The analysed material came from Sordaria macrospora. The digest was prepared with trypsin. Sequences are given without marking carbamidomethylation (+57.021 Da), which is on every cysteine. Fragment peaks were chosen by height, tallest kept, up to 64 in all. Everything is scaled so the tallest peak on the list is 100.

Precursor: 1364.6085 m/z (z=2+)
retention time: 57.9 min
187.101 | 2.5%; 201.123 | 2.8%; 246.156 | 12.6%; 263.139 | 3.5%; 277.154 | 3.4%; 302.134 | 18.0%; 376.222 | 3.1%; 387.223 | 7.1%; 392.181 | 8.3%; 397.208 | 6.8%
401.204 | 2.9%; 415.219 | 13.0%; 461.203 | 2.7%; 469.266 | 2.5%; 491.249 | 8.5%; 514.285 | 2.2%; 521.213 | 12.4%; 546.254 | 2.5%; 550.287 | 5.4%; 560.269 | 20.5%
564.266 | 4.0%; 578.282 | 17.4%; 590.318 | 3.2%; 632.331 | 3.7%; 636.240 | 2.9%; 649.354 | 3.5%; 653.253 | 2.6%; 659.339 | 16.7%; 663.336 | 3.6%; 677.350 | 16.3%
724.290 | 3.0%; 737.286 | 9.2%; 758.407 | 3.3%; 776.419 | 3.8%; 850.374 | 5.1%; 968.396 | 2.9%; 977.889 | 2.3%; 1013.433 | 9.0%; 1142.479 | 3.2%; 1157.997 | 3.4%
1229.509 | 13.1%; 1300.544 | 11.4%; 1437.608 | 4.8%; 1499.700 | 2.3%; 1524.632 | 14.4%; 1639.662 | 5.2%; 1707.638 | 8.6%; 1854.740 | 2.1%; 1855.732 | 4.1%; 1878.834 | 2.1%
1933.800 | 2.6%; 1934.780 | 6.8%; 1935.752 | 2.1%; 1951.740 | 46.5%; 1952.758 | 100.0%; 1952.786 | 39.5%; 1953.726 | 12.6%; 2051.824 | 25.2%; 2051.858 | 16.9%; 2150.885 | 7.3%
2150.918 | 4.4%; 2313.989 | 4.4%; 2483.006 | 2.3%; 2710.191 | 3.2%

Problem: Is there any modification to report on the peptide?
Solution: No reportable modification.

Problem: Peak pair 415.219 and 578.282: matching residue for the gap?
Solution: With a residue mass of 163.063, tyrosine (Y) matches the gap of 163.063.

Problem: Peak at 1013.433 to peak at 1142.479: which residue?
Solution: Here the gap is 129.046, a match for glutamate (E) with its residue mass of 129.043.

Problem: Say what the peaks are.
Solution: y2 = 246.156; y4 = 521.213; y5 = 636.240; y6 = 737.286; y7 = 850.374; y8 = 1013.433; y9 = 1142.479; y10 = 1229.509; y11 = 1300.544; y12 = 1437.608; y13 = 1524.632; y14 = 1639.662; y16 = 1855.732; y17 = 1952.786; y18 = 2051.858; y19 = 2150.918; y20 = 2313.989; b3 = 302.134; b4 = 415.219; b5 = 578.282; b6 = 677.350; b7 = 776.419; b14 = 1499.700; b17 = 1878.834; y17-18 = 1934.780; y17-17 = 1935.752; b4-18 = 397.208; b5-18 = 560.269; b6-18 = 659.339; b7-18 = 758.407; a4 = 387.223; a5 = 550.287; a6 = 649.354; int YV = 263.139; int IY = 277.154; int IYV = 376.222; int DIY = 392.181; int VDIY = 491.249; int PSEDSH = 653.253

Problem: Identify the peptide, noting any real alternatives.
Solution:
1. SVDIYVVPSEDSHASEYITDCDAR (0.99)

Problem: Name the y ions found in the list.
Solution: y2, y4, y5, y6, y7, y8, y9, y10, y11, y12, y13, y14, y16, y17, y18, y19 and y20.

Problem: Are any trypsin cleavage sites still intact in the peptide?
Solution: Missed cleavages: none.

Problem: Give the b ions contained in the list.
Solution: b3, b4, b5, b6, b7, b14 and b17.